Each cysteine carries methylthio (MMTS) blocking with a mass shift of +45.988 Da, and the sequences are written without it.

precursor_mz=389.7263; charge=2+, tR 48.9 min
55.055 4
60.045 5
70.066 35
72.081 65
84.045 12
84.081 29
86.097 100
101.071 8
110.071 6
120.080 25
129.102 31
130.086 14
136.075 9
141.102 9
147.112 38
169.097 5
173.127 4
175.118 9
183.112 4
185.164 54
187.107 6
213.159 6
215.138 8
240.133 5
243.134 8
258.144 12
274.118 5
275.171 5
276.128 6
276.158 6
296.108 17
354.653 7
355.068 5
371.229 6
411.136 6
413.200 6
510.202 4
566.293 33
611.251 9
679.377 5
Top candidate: VIGSFQK (confidence 0.98)
Mods: none
Monoisotopic mass: 777.4385 Da
Precursor mass error: -0.6 ppm
Matched intensity: 70%
Backbone bonds with an ion: 4 of 6
Taxon: Saccharomyces cerevisiae
Neutral mass: 777.438 Da
Order not shown by the fragments: G3-F5
Peak identities:
- 147.112: y1
- 275.171: y2
- 566.293: y5
- 679.377: y6
- 213.159: b2
- 129.102: y1-H2O
- 130.086: y1-NH3
- 258.144: y2-NH3
- 185.164: a2
- 60.045: imm S
- 72.081: imm V
- 84.045: imm Q-NH3
- 84.081: imm K-NH3
- 86.097: imm L/I
- 101.071: imm Q
- 120.080: imm F

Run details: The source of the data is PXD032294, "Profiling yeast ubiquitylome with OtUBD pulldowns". Sample origin: Saccharomyces cerevisiae. Experimental condition: material: whole cell lysate, affinity pulldown eluate; medium: YPD; time: mid-exponential phase. Enzyme used for proteolysis: trypsin. What were the spectra measured on? Q Exactive.